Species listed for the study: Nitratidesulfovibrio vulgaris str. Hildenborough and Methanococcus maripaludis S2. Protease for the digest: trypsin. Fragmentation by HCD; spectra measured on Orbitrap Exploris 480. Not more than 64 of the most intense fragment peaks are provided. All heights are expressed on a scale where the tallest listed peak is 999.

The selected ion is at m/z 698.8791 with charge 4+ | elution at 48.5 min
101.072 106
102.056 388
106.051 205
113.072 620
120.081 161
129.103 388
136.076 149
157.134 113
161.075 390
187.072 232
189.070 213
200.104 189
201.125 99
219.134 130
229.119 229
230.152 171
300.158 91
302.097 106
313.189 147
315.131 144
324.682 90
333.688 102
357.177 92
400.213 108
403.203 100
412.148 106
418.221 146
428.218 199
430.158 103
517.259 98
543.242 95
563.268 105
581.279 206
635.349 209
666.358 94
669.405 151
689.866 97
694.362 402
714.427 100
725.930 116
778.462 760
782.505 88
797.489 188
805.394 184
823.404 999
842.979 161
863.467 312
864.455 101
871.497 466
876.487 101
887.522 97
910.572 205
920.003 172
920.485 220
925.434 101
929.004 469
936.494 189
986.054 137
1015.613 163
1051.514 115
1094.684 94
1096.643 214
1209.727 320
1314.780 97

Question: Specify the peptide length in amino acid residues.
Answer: The peptide has 26 residues.

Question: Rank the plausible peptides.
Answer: GMTKYIELDGEGAIDAIKDKLLAQLS, 0.99

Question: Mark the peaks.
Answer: {"y1 +S": 106.051, "y2 +L": 219.134, "y8": 887.522, "y9 +K": 1015.613, "y12 +DAI": 1314.780, "y13++ +I": 714.427, "y15++ +GA": 778.462, "y16++ +E": 842.979, "y17++ +G": 871.497, "y18++ +D": 929.004, "b2 +GM": 189.070, "b5 +TKY": 581.279, "b6 +I": 694.362, "b7 +E": 823.404, "b8 +L": 936.494, "b9 +D": 1051.514, "y2-H2O": 201.125, "y4-H2O": 400.213, "y18-H2O++": 920.003, "y18-NH3++": 920.485, "b5-H2O": 563.268, "b7-H2O": 805.394, "b7-H2O++": 403.203, "b9-H2O++": 517.259, "a2": 161.075, "int GE": 187.072, "int AQ": 200.104, "int LD": 229.119, "int TK": 230.152, "int AID": 300.158, "int DGE": 302.097, "int LAQ": 313.189, "int GEGA": 315.131, "int GAID": 357.177, "immonium Q": 101.072, "immonium E": 102.056, "immonium Y": 136.076}

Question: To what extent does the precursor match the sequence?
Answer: Expected m/z 698.8742; deviation +7.0 ppm.

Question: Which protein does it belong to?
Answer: Adenylate kinase (adk, Q72AR0, Nitratidesulfovibrio vulgaris), residues 198 to 223.